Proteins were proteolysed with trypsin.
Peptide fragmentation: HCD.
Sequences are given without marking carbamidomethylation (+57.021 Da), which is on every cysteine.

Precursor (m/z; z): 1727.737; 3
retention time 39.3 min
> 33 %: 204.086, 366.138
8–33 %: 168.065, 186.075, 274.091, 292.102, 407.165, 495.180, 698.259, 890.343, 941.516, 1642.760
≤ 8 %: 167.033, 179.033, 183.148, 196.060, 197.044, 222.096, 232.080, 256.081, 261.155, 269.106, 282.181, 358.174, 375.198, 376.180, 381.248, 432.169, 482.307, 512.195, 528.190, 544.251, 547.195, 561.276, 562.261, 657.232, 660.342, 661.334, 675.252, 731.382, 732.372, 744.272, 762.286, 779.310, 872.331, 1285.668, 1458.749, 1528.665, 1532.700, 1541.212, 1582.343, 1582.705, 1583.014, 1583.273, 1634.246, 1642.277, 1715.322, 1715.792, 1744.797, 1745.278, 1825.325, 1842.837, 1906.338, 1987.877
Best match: no reliable match